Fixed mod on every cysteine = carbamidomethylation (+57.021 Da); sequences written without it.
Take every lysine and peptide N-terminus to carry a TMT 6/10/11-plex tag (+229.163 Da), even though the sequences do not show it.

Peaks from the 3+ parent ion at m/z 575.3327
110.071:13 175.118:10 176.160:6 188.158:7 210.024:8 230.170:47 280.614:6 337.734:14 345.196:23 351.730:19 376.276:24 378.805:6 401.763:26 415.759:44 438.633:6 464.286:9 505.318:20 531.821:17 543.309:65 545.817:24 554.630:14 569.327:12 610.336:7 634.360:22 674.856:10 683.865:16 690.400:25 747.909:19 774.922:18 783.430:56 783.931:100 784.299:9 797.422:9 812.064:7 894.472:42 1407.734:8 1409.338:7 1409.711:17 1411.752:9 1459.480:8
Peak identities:
y1 +K 376.276
y2 +Q(+0.98) 505.318
y3 +E 634.360
y4 +Y 797.422
y5 +P 894.472
y7²⁺ +KQ 690.400
b1 +D 345.196
b2²⁺ +K 351.730
b3²⁺ +Q 415.759
b4²⁺ +P 464.286
b5²⁺ +Y 545.817
b6²⁺ +E 610.336
b7²⁺ +Q(+0.98) 674.856
parent-H2O³⁺ 569.327
intact tag 230.170
Potential peptides:
1) DKQPYEQ(+0.98)K | 0.99
Calculated monoisotopic mass: 1722.9761 Da
Precursor error: +0.1 ppm
Explained intensity: 42%
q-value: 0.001
Organism: Gallus gallus
Order not fixed by the main ion series: none

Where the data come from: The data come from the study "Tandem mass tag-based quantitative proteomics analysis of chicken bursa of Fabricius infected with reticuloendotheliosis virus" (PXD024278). Species: Gallus gallus. Conditions of this sample: strain: specific-pathogen-free chicken; material: bursa of Fabricius; fraction: 5. Digestion of the proteins employed trypsin. Spectra were acquired by HCD fragmentation; the instrument was Q Exactive Plus.